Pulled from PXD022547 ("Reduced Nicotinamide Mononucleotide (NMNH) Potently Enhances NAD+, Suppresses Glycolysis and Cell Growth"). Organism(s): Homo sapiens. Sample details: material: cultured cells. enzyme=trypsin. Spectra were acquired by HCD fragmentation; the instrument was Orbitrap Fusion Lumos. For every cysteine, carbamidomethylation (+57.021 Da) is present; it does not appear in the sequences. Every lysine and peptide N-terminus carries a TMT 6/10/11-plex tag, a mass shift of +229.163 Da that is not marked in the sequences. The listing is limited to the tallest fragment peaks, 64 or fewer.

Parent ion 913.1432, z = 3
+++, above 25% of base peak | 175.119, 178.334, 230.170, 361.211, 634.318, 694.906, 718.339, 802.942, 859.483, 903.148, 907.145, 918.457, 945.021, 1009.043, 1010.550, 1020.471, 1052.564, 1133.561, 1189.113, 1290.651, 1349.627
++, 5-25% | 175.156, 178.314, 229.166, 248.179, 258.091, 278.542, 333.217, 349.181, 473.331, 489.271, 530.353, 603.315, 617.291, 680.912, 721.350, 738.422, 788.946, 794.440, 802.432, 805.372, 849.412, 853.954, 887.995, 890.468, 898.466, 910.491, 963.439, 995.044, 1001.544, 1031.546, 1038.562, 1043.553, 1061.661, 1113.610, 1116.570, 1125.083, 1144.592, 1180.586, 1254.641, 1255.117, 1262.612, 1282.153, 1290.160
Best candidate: MQNDSILKSELGNQSPSTSSR, 99%
Modified residues: only the fixed ones
Elemental formula: C107[13C]8H195N31[15N]2O41S
Error: -1.5 ppm
Explained intensity: 75%
Taxon: Homo sapiens
Order taken from the database: P16-S17
What each peak is:
175.119  y1
349.181  y3
634.318  y6
721.350  y7
849.412  y8
963.439  y9
1020.471  y10
1133.561  y11
1262.612  y12
1349.627  y13
853.954  y14^2
910.491  y15^2
1010.550  y17^2
1125.083  y19^2
1189.113  y20^2
361.211  b1
489.271  b2
603.315  b3
718.339  b4
805.372  b5
918.457  b6
1031.546  b7
694.906  b8^2
738.422  b9^2
802.942  b10^2
859.483  b11^2
887.995  b12^2
945.021  b13^2
1009.043  b14^2
1052.564  b15^2
1144.592  b17^2
1282.153  b20^2
617.291  y6-17
1001.544  y17-18^2
1116.570  y19-17^2
1180.586  y20-17^2
794.440  b10-17^2
1043.553  b15-18^2
333.217  a1
890.468  a6
907.145  parent-18^3
230.170  cleaved tag